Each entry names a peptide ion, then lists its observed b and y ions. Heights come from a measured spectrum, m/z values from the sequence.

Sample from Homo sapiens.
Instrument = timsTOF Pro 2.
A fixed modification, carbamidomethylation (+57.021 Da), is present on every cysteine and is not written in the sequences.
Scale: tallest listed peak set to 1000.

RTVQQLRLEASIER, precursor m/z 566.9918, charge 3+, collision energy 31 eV
357.224/836 b_3
441.767/586 b_7++
485.283/490 b_4
504.278/865 y_4
562.830/567 b_9++
575.315/1000 y_5
613.342/750 b_5
641.865/750 b_11++
698.407/711 b_12++
704.357/856 y_6
721.410/952 y_12++
726.426/586 b_6
762.928/683 b_13++
771.934/731 y_13++
817.441/635 y_7

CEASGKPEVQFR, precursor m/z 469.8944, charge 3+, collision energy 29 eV
290.081/599 b_2
450.246/79 y_3
452.256/504 y_7++
524.283/803 y_9++
549.314/417 y_4
678.357/567 y_5
775.410/1000 y_6
1047.558/299 y_9

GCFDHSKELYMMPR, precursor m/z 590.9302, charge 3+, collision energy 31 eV
218.059/700 b_2
272.172/353 y_2
365.128/435 b_3
403.212/441 y_3
480.155/153 b_4
481.195/594 b_8++
534.253/865 y_4
537.737/670 b_9++
617.214/418 b_5
646.318/700 y_10++
684.789/477 b_11++
697.316/1000 y_5
703.831/594 y_11++
704.246/147 b_6
777.366/418 y_12++
810.400/276 y_6
832.341/294 b_7
857.381/306 y_13++
939.443/153 y_7
961.383/53 b_8
1067.538/518 y_8
1074.467/259 b_9
1154.570/206 y_9
1237.531/312 b_10

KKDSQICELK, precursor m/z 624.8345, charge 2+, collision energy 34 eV
257.197/545 b_2
260.197/540 y_2
372.224/321 b_3
549.270/315 y_4
700.399/473 b_6
790.413/503 y_6
877.445/461 y_7
989.472/540 b_8
992.472/1000 y_8
1102.556/455 b_9
1120.567/303 y_9

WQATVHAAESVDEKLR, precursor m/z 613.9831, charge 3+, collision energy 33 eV
288.203/723 y_2
315.145/227 b_2
362.182/344 b_6++
380.222/188 y_6++
397.701/172 b_7++
416.298/39 y_3
433.219/277 b_8++
488.259/504 y_8++
541.257/418 b_10++
545.341/336 y_4
559.296/328 y_10++
627.826/1000 y_11++
660.367/391 y_5
677.360/418 y_12++
723.357/180 b_6
727.884/324 y_13++
759.436/371 y_6
763.402/465 y_14++
827.431/312 y_15++
846.468/375 y_7
865.432/246 b_8
975.511/508 y_8
994.474/176 b_9
1046.548/324 y_9
1081.506/223 b_10
1117.585/469 y_10
1254.644/250 y_11
1295.601/98 b_12
1353.712/43 y_12

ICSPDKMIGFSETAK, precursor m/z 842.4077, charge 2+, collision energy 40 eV
274.122/663 b_2
319.198/854 y_3
361.154/1000 b_3
448.240/101 y_4
535.272/899 y_5
701.329/933 b_6
739.362/899 y_7
832.369/405 b_7
852.446/719 y_8
945.453/730 b_8
983.487/506 y_9
1111.582/686 y_10
1323.661/573 y_12
1410.693/259 y_13

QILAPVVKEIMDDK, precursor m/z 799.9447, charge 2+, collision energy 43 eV
242.150/914 b_2
262.140/701 y_2
355.234/512 b_3
377.167/441 y_3
426.271/1000 b_4
508.207/433 y_4
621.291/551 y_5
721.461/402 b_7
750.334/858 y_6
878.429/606 y_7
977.497/205 y_8
1076.566/614 y_9
1173.618/945 y_10
1244.656/630 y_11
1357.740/228 y_12

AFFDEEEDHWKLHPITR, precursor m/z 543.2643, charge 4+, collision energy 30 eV
389.251/447 y_3
432.774/1000 y_7++
486.303/567 y_4
594.343/524 y_9++
623.362/341 y_5
716.378/486 y_11++
736.446/264 y_6
780.900/644 y_12++
845.421/245 y_13++
864.541/466 y_7
902.934/461 y_14++
1050.621/284 y_8

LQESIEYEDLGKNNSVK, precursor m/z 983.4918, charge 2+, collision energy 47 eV
242.150/923 b_2
333.213/1000 y_3
371.193/414 b_3
458.225/606 b_4
561.299/615 y_5
571.309/539 b_5
689.394/510 y_6
700.351/990 b_6
746.416/577 y_7
859.500/269 y_8
863.415/692 b_7
974.527/87 y_9
992.457/875 b_8
1103.569/414 y_10
1266.632/635 y_11
1395.675/346 y_12
1595.791/96 y_14
1633.770/404 b_14

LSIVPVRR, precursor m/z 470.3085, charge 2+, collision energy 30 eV
201.123/62 b_2
314.207/62 b_3
331.220/80 y_2
413.276/82 b_4
430.288/116 y_3
510.329/72 b_5
527.341/1000 y_4
609.397/76 b_6
626.410/255 y_5
739.494/162 y_6
765.498/83 b_7
826.526/366 y_7

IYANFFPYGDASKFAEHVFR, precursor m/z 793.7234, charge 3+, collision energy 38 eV
277.155/394 b_2
348.192/628 b_3
462.235/1000 b_4
609.303/503 b_5
682.341/927 y_12++
687.357/628 y_5
756.372/737 b_6
812.399/643 y_14++
885.934/525 y_15++
905.463/139 y_7
959.468/518 y_16++
1016.488/803 b_8
1016.489/621 y_17++
1052.008/788 y_18++
1133.539/372 y_19++
1191.627/321 y_10
1306.654/372 y_11
1623.791/387 y_14